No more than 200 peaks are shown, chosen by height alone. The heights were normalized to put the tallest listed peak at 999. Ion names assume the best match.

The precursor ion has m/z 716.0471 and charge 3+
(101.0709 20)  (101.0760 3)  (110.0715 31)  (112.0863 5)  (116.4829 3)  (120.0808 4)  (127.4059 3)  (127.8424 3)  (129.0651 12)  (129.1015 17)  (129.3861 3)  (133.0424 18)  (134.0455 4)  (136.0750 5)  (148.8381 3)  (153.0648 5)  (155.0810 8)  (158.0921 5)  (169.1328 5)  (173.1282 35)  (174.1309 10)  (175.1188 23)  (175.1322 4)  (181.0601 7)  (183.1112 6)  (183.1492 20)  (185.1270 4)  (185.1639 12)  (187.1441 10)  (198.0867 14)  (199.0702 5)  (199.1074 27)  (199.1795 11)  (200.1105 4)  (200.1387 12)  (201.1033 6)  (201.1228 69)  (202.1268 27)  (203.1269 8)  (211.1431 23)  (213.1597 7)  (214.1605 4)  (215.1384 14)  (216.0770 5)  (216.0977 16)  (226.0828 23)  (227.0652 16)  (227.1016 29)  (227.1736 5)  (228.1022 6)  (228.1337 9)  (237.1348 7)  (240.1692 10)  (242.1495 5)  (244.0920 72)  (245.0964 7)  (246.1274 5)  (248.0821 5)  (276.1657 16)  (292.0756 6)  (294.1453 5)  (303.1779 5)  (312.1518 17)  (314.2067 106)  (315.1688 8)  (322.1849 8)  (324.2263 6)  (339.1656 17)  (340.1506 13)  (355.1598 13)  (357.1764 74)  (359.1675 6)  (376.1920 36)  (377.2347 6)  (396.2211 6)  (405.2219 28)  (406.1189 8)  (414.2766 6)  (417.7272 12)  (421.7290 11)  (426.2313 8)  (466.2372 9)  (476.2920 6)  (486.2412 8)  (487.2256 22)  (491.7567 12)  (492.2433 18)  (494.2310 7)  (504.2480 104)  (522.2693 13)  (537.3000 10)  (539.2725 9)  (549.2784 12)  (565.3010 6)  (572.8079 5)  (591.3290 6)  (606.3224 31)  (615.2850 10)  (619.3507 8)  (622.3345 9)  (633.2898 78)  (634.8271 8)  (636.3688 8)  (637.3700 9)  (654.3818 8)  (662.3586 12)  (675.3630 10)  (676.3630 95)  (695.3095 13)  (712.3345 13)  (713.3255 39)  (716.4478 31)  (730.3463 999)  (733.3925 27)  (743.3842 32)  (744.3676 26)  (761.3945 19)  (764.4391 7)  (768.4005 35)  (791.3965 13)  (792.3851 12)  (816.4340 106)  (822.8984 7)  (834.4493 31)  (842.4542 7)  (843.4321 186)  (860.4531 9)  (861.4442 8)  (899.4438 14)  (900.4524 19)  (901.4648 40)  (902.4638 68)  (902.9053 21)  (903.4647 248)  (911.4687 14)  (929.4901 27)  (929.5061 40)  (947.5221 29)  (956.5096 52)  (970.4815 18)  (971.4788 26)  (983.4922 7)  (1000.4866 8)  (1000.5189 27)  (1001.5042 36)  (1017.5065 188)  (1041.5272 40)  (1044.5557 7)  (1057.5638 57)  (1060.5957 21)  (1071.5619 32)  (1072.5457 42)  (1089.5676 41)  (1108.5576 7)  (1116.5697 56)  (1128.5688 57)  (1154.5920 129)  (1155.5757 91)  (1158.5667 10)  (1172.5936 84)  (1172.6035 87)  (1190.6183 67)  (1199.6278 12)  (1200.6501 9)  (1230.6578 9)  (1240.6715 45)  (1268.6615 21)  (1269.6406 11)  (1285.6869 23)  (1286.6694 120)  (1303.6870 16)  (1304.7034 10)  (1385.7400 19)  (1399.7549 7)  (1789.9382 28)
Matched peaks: 175.12 -> y1 +R | 376.19 -> y4 +GGS | 504.25 -> y5 +Q | 633.29 -> y6 +E | 730.35 -> y7 +P | 843.43 -> y8 +L | 956.51 -> y9 +L | 1057.56 -> y10 +T | 1199.63 -> y12 +AA | 1286.67 -> y13 +S | 1385.74 -> y14 +V | 1789.94 -> y18 | 244.09 -> b2 +QD | 357.18 -> b3 +L | 761.39 -> b7 | 860.45 -> b8 +V | 1089.57 -> b11 +SAA | 1190.62 -> b12 +T | 1303.69 -> b13 +L | 158.09 -> y1-NH3 | 359.17 -> y4-NH3 | 486.24 -> y5-H2O | 487.23 -> y5-NH3 | 615.29 -> y6-H2O | 712.33 -> y7-H2O | 713.33 -> y7-NH3 | 1268.66 -> y13-H2O | 1269.64 -> y13-NH3 | 634.83 -> y13-H2O²⁺ | 226.08 -> b2-H2O | 227.07 -> b2-NH3 | 339.17 -> b3-H2O | 340.15 -> b3-NH3 | 494.23 -> b5-NH3 | 606.32 -> b6-H2O | 743.38 -> b7-H2O | 744.37 -> b7-NH3 | 842.45 -> b8-H2O | 421.73 -> b8-H2O²⁺ | 929.49 -> b9-H2O | 1000.52 -> b10-H2O | 1001.50 -> b10-NH3 | 1071.56 -> b11-H2O | 1072.55 -> b11-NH3 | 1172.60 -> b12-H2O | 1285.69 -> b13-H2O | 1399.75 -> b14-NH3 | 101.07 -> a1 | 216.10 -> a2 | 733.39 -> a7 | 155.08 -> internal-PG | 183.15 -> internal-LP-CO | 187.14 -> internal-TL-CO | 199.11 -> internal-PE-CO | 199.18 -> internal-LL-CO | 211.14 -> internal-LP | 215.14 -> internal-TL | 227.10 -> internal-PE | 227.17 -> internal-LL | 237.13 -> internal-HV | 324.23 -> internal-LLP | 355.16 -> internal-PEQ | 405.22 -> internal-PGIH | 110.07 -> imm(H) | 112.09 -> imm(R-NH3) | 200.11 -> internal-PE-CO 13C | 245.10 -> b2 13C
Candidate: QDLPGIHVSAATLLPEQGGSR
Estimated confidence: confident, 99%
Other candidates: none
Modified residues: none
Formula: C92H152N28O31
Calculated monoisotopic mass: 2145.1178 Da
Precursor mass error: +0.8 ppm
Intensity explained: 55%
Backbone bonds with an ion: 13 of 20
Neutral mass: 2145.119 Da

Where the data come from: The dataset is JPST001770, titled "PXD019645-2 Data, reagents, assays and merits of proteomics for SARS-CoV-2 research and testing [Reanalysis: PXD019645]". The digesting enzyme was trypsin. Spectrometer: Orbitrap Fusion Lumos.